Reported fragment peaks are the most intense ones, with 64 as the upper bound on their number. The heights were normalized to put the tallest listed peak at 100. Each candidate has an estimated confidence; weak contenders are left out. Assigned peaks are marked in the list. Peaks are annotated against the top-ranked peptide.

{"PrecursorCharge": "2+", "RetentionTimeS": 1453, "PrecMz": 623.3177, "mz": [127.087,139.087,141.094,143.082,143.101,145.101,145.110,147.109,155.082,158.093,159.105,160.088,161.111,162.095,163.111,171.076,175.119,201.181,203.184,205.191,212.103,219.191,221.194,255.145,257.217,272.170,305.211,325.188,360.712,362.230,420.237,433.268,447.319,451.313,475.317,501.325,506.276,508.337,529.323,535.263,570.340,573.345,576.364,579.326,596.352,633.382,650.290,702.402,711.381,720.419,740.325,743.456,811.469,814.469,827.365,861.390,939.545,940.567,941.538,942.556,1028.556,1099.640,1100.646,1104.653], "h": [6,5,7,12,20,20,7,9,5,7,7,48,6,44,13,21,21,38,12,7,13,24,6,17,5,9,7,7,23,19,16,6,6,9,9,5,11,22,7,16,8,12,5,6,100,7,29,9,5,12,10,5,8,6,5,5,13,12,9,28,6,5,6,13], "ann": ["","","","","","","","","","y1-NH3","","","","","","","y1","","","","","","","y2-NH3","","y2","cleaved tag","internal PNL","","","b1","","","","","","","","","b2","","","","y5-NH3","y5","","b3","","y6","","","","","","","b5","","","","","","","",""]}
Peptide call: [iTRAQ8plex]-DDN[Deamidated]PNLPR
Chance of being right: 0.99
PTMs: an iTRAQ 8-plex tag on the N-terminus and deamidation on N3 | Molecular formula: C45[13C]7H84N15[15N]O19 | Error: -7.7 ppm | Backbone bonds with an ion: 6 of 7 | Stretches of unproven order: P4-N5

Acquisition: Sample: Homo sapiens. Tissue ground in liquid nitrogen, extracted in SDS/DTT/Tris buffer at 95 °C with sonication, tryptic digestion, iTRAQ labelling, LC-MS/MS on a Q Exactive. Experimental condition: material: uterosacral ligament connective tissue. The digest was prepared with trypsin. Mass spectrometer: Q Exactive.